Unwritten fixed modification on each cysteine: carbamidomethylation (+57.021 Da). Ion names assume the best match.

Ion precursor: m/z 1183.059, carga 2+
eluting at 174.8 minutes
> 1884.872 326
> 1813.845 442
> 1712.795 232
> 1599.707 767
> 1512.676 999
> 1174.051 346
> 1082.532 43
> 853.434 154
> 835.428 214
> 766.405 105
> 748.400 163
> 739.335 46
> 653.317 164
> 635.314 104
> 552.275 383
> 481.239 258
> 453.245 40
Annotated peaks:
y6 739.335
y9 +IMV 1082.532
y13 1512.676
y14 +S 1599.707
y15 +L 1712.795
y16 +T 1813.845
y17 +A 1884.872
b4 481.239
b5 +A 552.275
b6 +T 653.317
b7 +L 766.405
b8 +S 853.434
b6-H2O 635.314
b7-H2O 748.400
b8-H2O 835.428
a4 453.245
p-H2O++ 1174.051
Best match: ETLHATLSPSMDIMVSSNFER (confidence 0.90)
Modified residues: none | Formula: C100H161N27O35S2 | Intensity explained: 100% | Bond coverage: 7 of 20 | Source protein: Threonine synthase (thrC, Q88MU7) | Position in protein: 298-318 | Observed mass: 2364.103 Da | Order not shown by the fragments: E1-H4, P9-D12, I13-V15, S16-R21

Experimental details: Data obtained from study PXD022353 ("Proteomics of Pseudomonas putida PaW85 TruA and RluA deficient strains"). Source species: Pseudomonas putida KT2440. Sample details: strain: PaW85 (KT2440 isogenic); material: whole cells; genotype: wild type; medium: M9 glucose + casamino acids; time: mid-log phase. Enzyme used for proteolysis: trypsin. Acquisition was done on LTQ Orbitrap XL.